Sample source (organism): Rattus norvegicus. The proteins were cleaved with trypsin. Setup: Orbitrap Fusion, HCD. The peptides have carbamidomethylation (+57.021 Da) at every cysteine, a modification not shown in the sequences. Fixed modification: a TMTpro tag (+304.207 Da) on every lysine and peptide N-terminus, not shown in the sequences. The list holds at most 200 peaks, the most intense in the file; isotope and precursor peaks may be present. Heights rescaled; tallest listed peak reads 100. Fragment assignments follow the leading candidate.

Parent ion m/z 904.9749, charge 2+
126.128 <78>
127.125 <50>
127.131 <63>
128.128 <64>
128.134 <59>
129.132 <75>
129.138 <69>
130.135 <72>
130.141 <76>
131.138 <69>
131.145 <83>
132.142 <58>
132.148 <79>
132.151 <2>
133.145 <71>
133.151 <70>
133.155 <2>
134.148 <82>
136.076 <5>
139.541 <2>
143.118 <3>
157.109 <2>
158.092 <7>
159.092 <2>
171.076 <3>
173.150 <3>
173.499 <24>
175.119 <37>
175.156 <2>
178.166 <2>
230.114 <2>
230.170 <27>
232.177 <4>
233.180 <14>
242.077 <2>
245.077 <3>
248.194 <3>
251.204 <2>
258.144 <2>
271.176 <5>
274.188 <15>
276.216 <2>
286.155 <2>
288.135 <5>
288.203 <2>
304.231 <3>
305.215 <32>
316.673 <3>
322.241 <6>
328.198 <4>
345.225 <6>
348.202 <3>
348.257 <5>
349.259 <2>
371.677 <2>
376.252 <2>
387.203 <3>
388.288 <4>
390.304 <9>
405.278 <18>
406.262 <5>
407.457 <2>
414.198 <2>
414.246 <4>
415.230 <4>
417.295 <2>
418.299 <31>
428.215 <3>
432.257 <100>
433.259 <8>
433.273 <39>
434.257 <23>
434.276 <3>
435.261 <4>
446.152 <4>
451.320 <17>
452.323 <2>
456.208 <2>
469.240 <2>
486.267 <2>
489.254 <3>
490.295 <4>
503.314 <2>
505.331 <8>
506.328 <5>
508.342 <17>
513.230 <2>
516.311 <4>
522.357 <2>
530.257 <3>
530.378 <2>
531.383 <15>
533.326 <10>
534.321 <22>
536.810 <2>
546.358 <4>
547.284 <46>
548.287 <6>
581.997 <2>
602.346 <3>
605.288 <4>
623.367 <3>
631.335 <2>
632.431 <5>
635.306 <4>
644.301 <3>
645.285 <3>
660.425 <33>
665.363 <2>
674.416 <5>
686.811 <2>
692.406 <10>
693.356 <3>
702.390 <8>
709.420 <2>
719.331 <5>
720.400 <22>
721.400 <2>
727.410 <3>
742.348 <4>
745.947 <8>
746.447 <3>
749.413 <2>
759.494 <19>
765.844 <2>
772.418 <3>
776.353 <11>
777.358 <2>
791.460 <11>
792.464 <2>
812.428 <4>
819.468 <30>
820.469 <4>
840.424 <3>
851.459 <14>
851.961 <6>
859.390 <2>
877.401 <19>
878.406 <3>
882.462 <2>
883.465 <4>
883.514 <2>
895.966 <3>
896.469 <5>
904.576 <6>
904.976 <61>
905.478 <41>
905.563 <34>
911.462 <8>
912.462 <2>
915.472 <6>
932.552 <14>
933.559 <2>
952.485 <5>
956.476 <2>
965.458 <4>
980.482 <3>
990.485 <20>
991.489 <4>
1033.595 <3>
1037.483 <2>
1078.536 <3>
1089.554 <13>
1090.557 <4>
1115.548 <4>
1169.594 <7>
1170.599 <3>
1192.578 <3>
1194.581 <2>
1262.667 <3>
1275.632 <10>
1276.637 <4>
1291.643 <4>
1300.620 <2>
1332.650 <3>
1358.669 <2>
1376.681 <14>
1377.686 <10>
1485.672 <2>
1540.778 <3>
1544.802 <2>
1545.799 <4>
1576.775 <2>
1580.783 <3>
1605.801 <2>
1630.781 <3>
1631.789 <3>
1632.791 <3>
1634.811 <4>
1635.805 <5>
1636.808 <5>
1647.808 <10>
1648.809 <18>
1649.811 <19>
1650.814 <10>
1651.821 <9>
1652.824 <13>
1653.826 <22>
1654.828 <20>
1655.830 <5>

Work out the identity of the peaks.
* 175.119 = y1 +R
* 288.203 = y2 +I
* 345.225 = y3 +G
* 432.257 = y4 +S
* 547.284 = y5 +D
* 719.331 = y7 +GD
* 776.353 = y8 +G
* 877.401 = y9 +T
* 990.485 = y10 +I
* 1089.554 = y11 +V
* 1275.632 = y12 +W
* 1376.681 = y13 +T
* 433.273 = b1 +Q
* 534.321 = b2 +T
* 720.400 = b3 +W
* 819.468 = b4 +V
* 932.552 = b5 +I
* 1033.595 = b6 +T
* 1262.667 = b9 +GGD
* 157.109 = y1-H2O
* 158.092 = y1-NH3
* 271.176 = y2-NH3
* 328.198 = y3-NH3
* 414.246 = y4-H2O
* 415.230 = y4-NH3
* 530.257 = y5-NH3
* 644.301 = y6-H2O
* 645.285 = y6-NH3
* 859.390 = y9-H2O
* 1358.669 = y13-H2O
* 516.311 = b2-H2O
* 702.390 = b3-H2O
* 405.278 = a1
* 506.328 = a2
* 692.406 = a3
* 895.966 = prec-H2O 2+
* 896.469 = prec-NH3 2+
* 904.976 = prec 2+
* 258.144 = internal SGI
* 286.155 = internal WV
* 288.135 = internal TW
* 387.203 = internal TWV
* 159.092 = Imm-W
* 305.215 = intact tag
* 126.128 = tag reporter
* 127.125 = tag reporter
* 127.131 = tag reporter
* 128.128 = tag reporter
* 128.134 = tag reporter
* 129.132 = tag reporter
* 129.138 = tag reporter
* 130.135 = tag reporter
* 130.141 = tag reporter
* 131.138 = tag reporter
* 131.145 = tag reporter
* 132.142 = tag reporter
* 132.148 = tag reporter
* 132.151 = tag reporter
* 133.145 = tag reporter
* 133.151 = tag reporter
* 133.155 = tag reporter
* 134.148 = tag reporter
* 433.259 = y4 iso1
* 434.276 = b1 iso1
* 548.287 = y5 iso1
* 721.400 = b3 iso1
* 777.358 = y8 iso1
* 820.469 = b4 iso1
* 878.406 = y9 iso1
* 905.478 = prec 2+ iso1
* 933.559 = b5 iso1
* 991.489 = y10 iso1
* 1090.557 = y11 iso1
* 1276.637 = y12 iso1
* 1377.686 = y13 iso1

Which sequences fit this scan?
QTWVITGGDDSGIR
Conf.: near certain, 99%

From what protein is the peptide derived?
tRNA (34-2'-O)-methyltransferase regulator WDR6 (Wdr6, Q5XFW6), residues 310 to 323.

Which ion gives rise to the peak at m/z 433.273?
Assignment for m/z 433.273: b1, i.e. the first residue (Q), charge 1+.